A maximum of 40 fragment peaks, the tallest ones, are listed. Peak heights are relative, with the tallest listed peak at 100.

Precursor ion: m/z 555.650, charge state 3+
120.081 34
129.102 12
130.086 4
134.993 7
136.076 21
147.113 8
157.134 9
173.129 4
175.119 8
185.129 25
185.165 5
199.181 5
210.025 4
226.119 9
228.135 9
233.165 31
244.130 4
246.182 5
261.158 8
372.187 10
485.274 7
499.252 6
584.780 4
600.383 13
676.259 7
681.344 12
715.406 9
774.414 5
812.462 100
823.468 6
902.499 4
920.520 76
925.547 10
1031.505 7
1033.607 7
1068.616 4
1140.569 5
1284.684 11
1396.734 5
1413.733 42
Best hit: FIGSVQIPTSNVFKK - 0.90
Formula: C78H125N19O21
Bonds covered: 5 of 14
Protein match: Tricalbin-3 (TCB3, Q03640)
Location: 876-890
Taxon: Saccharomyces cerevisiae
Stretches of unproven order: F1-I2, G3-Q6, T9-K14
Ions assigned: 120.08 (F immonium), 129.10 (y1-18), 130.09 (y1-17), 147.11 (y1), 226.12 (internal GSV-18), 233.17 (a2), 244.13 (internal GSV), 261.16 (b2), 372.19 (internal GSVQ), 499.25 (internal PTSNV), 823.47 (y7), 920.52 (y8), 1033.61 (y9)

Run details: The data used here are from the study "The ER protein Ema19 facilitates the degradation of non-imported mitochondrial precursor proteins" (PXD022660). Species in the dataset: Chlamydomonas reinhardtii and Saccharomyces cerevisiae. Recorded for this sample: material: cell lysate; medium: full medium with 2% glucose; extract: GFP-Trap co-immunoprecipitation, on-bead tryptic digest. Digestion was done with trypsin. Spectrometer: Q Exactive HF. Where isotope peaks gave a fragment's charge, it was converted to its singly charged m/z.